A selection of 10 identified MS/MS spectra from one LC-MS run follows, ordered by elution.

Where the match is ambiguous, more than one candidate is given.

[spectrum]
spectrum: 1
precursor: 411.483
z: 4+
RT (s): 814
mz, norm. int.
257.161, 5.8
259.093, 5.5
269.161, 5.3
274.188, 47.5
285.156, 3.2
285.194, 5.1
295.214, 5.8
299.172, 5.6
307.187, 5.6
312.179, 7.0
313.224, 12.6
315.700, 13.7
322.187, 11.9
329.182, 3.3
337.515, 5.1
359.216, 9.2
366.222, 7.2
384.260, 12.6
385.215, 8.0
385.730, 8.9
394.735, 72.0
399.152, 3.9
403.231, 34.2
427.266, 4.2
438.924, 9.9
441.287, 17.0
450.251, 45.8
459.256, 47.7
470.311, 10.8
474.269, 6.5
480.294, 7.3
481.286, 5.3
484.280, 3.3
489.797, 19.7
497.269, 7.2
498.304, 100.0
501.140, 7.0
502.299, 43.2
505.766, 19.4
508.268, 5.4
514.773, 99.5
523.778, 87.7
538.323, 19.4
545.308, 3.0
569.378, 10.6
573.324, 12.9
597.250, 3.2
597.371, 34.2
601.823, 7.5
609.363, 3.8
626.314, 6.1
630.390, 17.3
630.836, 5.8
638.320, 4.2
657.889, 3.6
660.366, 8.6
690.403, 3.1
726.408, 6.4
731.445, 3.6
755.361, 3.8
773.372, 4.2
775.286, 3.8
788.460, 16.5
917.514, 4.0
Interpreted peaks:
- y2, 274.188
- y3, 403.231
- y4, 502.299
- y5, 630.390
- y5++, 315.700
- y6, 731.445
- y6++, 366.222
- y7, 788.460
- y7++, 394.735
- y8, 917.514
- y8++, 459.256
- y9++, 523.778
- y11++, 601.823
- b3, 313.224
- b4, 384.260
- b6, 498.304
- b7, 597.371
- b8, 726.408
- y2-NH3, 257.161
- y3-H2O, 385.215
- y5-NH3++, 307.187
- y7-H2O++, 385.730
- y8-H2O++, 450.251
- y9-H2O++, 514.773
- b3-H2O, 295.214
- b6-H2O, 480.294
- a6, 470.311
- a7, 569.378
- internal-EE, 259.093
- internal-AGGV, 285.156
- internal-LAGG, 299.172
Putative peptide: KALAGGVEEGTKVEVR
Posterior probability: 99%
Modified residues: none
Calculated monoisotopic mass: 1641.9050 Da
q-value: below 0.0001

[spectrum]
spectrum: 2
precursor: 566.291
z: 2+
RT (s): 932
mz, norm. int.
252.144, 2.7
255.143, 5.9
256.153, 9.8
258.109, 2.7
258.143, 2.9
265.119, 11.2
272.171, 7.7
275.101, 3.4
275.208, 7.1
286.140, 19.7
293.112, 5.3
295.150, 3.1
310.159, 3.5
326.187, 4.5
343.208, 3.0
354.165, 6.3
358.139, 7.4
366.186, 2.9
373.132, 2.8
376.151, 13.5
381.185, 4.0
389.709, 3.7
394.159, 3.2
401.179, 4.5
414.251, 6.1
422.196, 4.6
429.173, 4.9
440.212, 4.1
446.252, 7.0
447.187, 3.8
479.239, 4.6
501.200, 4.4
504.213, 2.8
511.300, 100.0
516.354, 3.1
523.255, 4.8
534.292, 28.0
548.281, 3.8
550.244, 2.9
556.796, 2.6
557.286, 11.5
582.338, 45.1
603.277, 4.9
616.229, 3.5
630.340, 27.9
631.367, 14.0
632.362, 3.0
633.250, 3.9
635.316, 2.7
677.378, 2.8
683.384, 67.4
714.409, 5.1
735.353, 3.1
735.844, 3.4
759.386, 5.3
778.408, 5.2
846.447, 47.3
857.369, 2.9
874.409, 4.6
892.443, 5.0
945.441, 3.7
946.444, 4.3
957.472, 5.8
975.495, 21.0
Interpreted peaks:
- y2, 275.208
- y4, 516.354
- y6, 778.408
- y6++, 389.709
- y7++, 446.252
- b3, 354.165
- b4, 501.200
- b5, 616.229
- b7, 857.369
- y6-CH4SO, 714.409
- y7-CH4SO++, 414.251
- parent-CH4SO++, 534.292
- parent-H2O++, 557.286
Putative peptide: [Gln->pyro-Glu]-QELM[Oxidation]DQLKK
Posterior probability: 90%
Modified residues: cyclisation to pyroglutamate on the N-terminus and oxidation on M4
Calculated monoisotopic mass: 1130.5642 Da
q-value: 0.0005
Looks chimeric with: ADADEPGMGIR [z=2] - b3 258.109, b4 373.132, y6 630.340, y8 874.409, y9 945.441

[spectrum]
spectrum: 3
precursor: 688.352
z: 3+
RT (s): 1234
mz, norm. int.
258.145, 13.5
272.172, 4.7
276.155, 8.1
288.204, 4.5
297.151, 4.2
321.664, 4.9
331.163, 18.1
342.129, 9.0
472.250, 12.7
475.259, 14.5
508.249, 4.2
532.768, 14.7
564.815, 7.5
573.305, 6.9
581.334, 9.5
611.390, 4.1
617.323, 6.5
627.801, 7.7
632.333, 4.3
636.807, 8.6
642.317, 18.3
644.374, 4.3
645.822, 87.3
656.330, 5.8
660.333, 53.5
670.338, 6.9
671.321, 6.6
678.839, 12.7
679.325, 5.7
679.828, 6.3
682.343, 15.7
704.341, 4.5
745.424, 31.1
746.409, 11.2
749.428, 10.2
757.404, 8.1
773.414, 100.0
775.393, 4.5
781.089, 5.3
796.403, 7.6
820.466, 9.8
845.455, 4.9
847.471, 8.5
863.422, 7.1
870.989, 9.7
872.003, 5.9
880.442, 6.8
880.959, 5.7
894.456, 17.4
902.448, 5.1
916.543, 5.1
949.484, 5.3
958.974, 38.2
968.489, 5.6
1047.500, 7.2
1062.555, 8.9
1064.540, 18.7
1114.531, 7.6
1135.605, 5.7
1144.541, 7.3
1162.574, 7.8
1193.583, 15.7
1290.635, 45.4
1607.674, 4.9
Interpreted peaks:
- y2, 276.155
- y6, 749.428
- y7, 820.466
- y8++, 475.259
- y9, 1064.540
- y9++, 532.768
- y10, 1193.583
- y11, 1290.635
- y11++, 645.822
- y14++, 796.403
- b4, 472.250
- b5, 573.305
- b6, 660.333
- b7, 773.414
- b10, 1114.531
- b16++, 894.456
- b17++, 958.974
- y2-H2O, 258.145
- y9-NH3, 1047.500
- b6-H2O, 642.317
- b6-H2O++, 321.664
- a6, 632.333
- a7, 745.424
- parent-H2O+++, 682.343
- internal-PED, 342.129
Putative peptide: RVTDTSIPEDEAFRAVEK
Posterior probability: 99%
Modified residues: none
Calculated monoisotopic mass: 2062.0331 Da
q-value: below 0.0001

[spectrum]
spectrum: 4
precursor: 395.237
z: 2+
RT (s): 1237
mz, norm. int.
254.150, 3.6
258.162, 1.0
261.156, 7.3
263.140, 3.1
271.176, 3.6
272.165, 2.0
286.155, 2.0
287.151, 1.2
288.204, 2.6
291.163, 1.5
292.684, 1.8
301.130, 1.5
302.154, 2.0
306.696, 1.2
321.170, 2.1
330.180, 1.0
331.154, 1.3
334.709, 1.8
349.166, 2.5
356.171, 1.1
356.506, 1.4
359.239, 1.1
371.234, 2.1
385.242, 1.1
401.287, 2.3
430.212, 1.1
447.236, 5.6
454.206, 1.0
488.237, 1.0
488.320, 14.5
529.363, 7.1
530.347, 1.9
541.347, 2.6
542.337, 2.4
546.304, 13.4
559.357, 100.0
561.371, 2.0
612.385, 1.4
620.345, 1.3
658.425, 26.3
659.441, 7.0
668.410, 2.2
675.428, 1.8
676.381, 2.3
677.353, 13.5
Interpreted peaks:
- y2, 288.204
- y3, 401.287
- y4, 488.320
- y5, 559.357
- y6, 658.425
- b3, 302.154
- y2-NH3, 271.176
- y5-H2O, 541.347
Putative peptide: MVASLIR
Posterior probability: 99%
Modified residues: none
Calculated monoisotopic mass: 788.4578 Da
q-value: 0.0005

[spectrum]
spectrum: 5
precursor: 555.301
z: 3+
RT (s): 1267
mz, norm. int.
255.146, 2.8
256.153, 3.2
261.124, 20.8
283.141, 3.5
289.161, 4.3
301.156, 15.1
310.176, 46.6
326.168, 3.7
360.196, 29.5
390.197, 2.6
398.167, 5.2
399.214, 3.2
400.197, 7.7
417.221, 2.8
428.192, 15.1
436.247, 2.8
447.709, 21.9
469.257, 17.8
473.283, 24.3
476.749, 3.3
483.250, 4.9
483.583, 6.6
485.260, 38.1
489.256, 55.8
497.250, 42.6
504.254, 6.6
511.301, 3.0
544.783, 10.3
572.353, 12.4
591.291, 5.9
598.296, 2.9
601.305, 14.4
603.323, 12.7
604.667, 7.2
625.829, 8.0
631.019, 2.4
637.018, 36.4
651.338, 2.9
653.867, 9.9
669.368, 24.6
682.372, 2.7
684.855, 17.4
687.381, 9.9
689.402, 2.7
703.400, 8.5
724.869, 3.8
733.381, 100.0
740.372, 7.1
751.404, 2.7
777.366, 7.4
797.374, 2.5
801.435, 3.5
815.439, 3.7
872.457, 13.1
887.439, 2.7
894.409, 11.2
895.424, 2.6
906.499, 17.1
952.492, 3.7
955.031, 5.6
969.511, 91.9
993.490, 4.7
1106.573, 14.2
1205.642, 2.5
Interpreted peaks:
- y2, 289.161
- y3, 360.196
- y4, 473.283
- y5, 572.353
- y6, 687.381
- y7, 815.439
- y8, 872.457
- y9, 969.511
- y9++, 485.260
- y10, 1106.573
- y11, 1205.642
- y11++, 603.323
- y12++, 684.855
- y13++, 733.381
- y13+++, 489.256
- y6-H2O, 669.368
- y7-H2O++, 399.214
- y9-NH3, 952.492
- y9-NH3++, 476.749
- y10-H2O++, 544.783
- y13-NH3++, 724.869
- internal-PY, 261.124
- internal-PGQ, 283.141
- internal-PGQD, 398.167
- internal-YVH, 400.197
- internal-PYVH, 497.250
Putative peptide: VVPYVHPGQDVLANR
Posterior probability: 99%
Modified residues: none
Calculated monoisotopic mass: 1662.8842 Da
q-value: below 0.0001

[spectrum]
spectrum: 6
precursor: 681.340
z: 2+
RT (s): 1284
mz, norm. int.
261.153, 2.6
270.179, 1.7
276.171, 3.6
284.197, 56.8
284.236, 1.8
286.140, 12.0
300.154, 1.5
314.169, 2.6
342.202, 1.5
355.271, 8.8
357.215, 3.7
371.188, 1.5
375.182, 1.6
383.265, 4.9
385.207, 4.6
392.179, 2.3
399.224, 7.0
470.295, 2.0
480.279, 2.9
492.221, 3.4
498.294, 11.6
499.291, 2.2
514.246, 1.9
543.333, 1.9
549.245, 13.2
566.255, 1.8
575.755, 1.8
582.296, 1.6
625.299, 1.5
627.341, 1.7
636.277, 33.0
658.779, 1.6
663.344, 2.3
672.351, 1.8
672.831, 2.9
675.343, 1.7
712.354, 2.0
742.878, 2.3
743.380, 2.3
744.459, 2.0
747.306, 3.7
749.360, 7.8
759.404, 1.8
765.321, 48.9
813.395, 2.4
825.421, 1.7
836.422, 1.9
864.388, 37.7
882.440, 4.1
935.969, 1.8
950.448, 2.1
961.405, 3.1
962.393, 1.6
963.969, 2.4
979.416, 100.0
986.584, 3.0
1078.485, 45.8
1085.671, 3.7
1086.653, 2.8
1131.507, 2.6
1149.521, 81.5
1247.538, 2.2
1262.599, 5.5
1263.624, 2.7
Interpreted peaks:
- y4, 492.221
- y5, 549.245
- y6, 636.277
- y7, 765.321
- y8, 864.388
- y9, 979.416
- y10, 1078.485
- y11, 1149.521
- y12, 1262.599
- b3, 284.197
- b4, 383.265
- b5, 498.294
- y7-H2O, 747.306
- y9-H2O, 961.405
- y9-NH3, 962.393
- y11-H2O, 1131.507
- y11-H2O++, 566.255
- b5-H2O, 480.279
- a4, 355.271
- a5, 470.295
- parent-NH3++, 672.831
- internal-AVD, 286.140
- internal-VDV, 314.169
- internal-AVDV, 385.207
- internal-LAVD, 399.224
Putative peptide: VLAVDVESGGMER
Posterior probability: 99%
Modified residues: none
Calculated monoisotopic mass: 1360.6657 Da
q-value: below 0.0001

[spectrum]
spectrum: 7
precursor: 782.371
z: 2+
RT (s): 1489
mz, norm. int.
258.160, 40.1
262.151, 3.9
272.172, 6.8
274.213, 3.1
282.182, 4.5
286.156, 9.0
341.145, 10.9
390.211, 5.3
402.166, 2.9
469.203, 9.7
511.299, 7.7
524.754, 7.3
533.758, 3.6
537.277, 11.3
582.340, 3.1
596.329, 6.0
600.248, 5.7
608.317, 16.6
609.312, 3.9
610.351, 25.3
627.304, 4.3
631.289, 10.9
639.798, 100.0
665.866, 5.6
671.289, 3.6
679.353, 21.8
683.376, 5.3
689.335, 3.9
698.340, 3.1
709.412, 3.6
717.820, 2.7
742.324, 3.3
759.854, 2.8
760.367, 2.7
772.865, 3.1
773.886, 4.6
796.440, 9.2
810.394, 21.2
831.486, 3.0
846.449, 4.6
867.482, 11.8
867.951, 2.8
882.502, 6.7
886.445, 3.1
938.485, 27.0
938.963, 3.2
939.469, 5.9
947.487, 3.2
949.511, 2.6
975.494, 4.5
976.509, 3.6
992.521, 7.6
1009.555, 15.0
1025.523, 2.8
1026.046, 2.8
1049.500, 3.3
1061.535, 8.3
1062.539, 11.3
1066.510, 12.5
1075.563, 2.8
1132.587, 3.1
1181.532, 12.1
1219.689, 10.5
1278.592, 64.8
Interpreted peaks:
- y2, 262.151
- y3, 390.211
- y4, 537.277
- y5, 608.317
- y6, 679.353
- y7, 810.394
- y9, 1066.510
- y9++, 533.758
- y10, 1181.532
- y11, 1278.592
- y11++, 639.798
- y12++, 689.335
- b2, 286.156
- y9-H2O++, 524.754
- y11-NH3++, 631.289
- a2, 258.160
- internal-PDQ, 341.145
- internal-PDQQ, 469.203
- internal-PDQQM, 600.248
Putative peptide: WVPDQQMAAFQSR
Posterior probability: 99%
Modified residues: none
Calculated monoisotopic mass: 1562.7300 Da
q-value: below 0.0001

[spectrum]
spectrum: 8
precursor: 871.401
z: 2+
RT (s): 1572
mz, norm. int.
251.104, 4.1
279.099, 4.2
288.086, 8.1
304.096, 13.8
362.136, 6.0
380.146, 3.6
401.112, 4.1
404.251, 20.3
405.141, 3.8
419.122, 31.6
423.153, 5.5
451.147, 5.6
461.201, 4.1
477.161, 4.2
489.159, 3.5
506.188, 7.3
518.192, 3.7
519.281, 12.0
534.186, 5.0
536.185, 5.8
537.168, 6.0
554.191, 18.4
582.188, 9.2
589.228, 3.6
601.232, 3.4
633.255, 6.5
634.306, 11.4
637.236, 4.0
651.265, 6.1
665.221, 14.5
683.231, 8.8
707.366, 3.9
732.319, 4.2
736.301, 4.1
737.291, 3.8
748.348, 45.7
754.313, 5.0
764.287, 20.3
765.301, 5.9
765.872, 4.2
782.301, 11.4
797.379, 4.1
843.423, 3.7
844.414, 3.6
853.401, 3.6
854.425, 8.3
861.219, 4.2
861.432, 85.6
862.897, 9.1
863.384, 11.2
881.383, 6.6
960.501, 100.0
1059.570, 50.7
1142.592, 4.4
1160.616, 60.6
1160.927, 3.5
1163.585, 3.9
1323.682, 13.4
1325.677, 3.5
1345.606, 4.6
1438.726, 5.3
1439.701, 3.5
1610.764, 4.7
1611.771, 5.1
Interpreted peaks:
- y4, 404.251
- y5, 519.281
- y6, 634.306
- y7, 748.348
- y8, 861.432
- y9, 960.501
- y10, 1059.570
- y11, 1160.616
- y12, 1323.682
- y15, 1610.764
- b3, 304.096
- b4, 419.122
- b5, 582.188
- b6, 683.231
- b7, 782.301
- y8-H2O, 843.423
- y8-NH3, 844.414
- b4-H2O, 401.112
- b6-H2O, 665.221
- b7-H2O, 764.287
- a5, 554.191
- a7, 754.313
- parent-NH3++, 862.897
- internal-DY-CO, 251.104
- internal-DY, 279.099
- internal-DYT-H2O, 362.136
- internal-DYT, 380.146
- internal-GDDY, 451.147
- y15 isotope, 1611.771
Putative peptide: MGDDYTVVLNDDGLSK
Posterior probability: 99%
Modified residues: none
Calculated monoisotopic mass: 1740.7876 Da
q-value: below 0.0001

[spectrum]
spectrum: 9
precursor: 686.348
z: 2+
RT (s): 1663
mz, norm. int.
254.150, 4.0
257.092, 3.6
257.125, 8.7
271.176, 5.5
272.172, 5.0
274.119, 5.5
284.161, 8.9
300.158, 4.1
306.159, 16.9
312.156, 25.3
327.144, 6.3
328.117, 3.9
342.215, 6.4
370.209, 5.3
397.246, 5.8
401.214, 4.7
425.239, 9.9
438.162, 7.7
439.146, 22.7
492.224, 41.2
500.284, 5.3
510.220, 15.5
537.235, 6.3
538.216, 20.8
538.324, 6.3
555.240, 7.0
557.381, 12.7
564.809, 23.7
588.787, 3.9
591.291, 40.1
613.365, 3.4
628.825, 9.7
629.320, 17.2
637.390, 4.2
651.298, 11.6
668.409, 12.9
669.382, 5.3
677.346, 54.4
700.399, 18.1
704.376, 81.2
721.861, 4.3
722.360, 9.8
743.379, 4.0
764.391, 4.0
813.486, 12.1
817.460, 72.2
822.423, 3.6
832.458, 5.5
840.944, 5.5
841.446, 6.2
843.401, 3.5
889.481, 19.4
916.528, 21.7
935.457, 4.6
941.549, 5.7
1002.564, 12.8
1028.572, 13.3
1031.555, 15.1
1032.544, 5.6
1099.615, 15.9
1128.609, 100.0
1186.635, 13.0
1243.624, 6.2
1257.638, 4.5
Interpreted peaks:
- y2, 306.159
- y4, 492.224
- y5, 591.291
- y6, 704.376
- y7, 817.460
- y8, 916.528
- y9, 1031.555
- y10, 1128.609
- y10++, 564.809
- y11, 1243.624
- b5, 555.240
- b4-H2O, 438.162
- b4-NH3, 439.146
- b5-H2O, 537.235
- b5-NH3, 538.216
- b6-NH3, 651.298
- parent-H2O++, 677.346
- internal-PDV, 312.156
- internal-DPD, 328.117
- internal-PDVI, 425.239
- internal-PDVIL, 538.324
- internal-PDVILV, 637.390
Putative peptide: QDPDVILVGEMR
Posterior probability: 99%
Modified residues: none
Calculated monoisotopic mass: 1370.6864 Da
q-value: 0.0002

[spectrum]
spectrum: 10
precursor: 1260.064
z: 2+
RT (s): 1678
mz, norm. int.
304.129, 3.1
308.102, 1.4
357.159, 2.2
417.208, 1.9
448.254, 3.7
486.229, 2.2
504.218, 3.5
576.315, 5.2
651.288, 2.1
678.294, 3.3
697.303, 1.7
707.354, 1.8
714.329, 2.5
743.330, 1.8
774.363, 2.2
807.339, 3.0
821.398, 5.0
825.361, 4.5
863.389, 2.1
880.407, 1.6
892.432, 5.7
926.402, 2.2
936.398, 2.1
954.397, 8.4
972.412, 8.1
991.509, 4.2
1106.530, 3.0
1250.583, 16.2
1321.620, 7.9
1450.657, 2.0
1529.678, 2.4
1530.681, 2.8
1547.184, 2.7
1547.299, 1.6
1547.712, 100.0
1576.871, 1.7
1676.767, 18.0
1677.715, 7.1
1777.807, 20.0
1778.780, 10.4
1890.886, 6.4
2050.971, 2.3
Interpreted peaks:
- y4, 448.254
- y5, 576.315
- y6, 707.354
- y7, 821.398
- y8, 892.432
- y9, 991.509
- y10, 1106.530
- y12, 1250.583
- y13, 1321.620
- y14, 1450.657
- y15, 1547.712
- y15++, 774.363
- y16, 1676.767
- y17, 1777.807
- y18, 1890.886
- b8, 972.412
- y15-NH3, 1530.681
- y17-H2O++, 880.407
- b3-H2O, 304.129
- b7-H2O, 825.361
- b8-H2O, 954.397
- internal-C[Carbamidomethyl]LTE, 504.218
Putative peptide: FSSFC[Carbamidomethyl]LTEPEAGSDVANMQTTAR
Posterior probability: 99%
Modified residues: carbamidomethylation on C5
Calculated monoisotopic mass: 2518.1104 Da
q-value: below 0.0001

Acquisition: The sample comes from Myxococcus xanthus DK 1622. Proteolysis: trypsin. MS2 spectra: HCD, acquired on Orbitrap Exploris 480.